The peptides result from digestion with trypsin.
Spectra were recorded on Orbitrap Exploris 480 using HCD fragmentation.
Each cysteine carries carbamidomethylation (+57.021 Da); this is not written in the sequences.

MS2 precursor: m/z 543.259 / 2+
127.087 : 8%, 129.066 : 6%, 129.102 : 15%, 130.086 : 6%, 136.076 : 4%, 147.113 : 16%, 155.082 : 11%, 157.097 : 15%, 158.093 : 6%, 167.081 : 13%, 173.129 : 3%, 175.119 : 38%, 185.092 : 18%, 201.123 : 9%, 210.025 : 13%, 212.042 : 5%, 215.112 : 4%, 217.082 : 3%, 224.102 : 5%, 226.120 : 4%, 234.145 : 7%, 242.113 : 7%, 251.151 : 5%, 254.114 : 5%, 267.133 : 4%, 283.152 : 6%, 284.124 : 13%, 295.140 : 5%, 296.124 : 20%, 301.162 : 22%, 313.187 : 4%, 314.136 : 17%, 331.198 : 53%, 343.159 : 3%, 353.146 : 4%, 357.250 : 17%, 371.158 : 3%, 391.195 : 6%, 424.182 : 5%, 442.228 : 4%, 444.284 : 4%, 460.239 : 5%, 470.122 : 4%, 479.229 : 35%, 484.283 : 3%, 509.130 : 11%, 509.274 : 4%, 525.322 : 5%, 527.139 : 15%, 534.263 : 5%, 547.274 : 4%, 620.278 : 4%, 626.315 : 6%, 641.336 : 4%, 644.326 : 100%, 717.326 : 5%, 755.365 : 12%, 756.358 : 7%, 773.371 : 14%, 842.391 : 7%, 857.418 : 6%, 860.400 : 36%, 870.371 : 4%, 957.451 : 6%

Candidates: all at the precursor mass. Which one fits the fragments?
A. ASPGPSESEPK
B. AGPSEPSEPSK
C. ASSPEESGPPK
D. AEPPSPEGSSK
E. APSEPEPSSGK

B, sequence AGPSEPSEPSK.

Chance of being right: 0.99
Fragment ions:
644.33: y(6)
331.20: y(3)
860.40: y(8)
479.23: y(9)^2
296.12: internal-PSE-H2O
185.09: internal-PS
314.14: internal-PSE
147.11: y(1)
157.10: internal-PS-CO
129.10: y(1)-H2O
773.37: y(7)
167.08: internal-PS-H2O
755.37: y(7)-H2O
155.08: internal-GP
127.09: internal-GP-CO
242.11: internal-GPS
842.39: y(8)-H2O
234.15: y(2)
130.09: y(1)-NH3
129.07: b(2)
626.32: y(6)-H2O
957.45: y(9)
224.10: internal-GPS-H2O
460.24: y(4)
295.14: b(4)-H2O
424.18: b(5)-H2O
226.12: b(3)
313.19: y(3)-H2O
547.27: y(5)
442.23: y(4)-H2O
371.16: internal-GPSE
217.08: internal-SE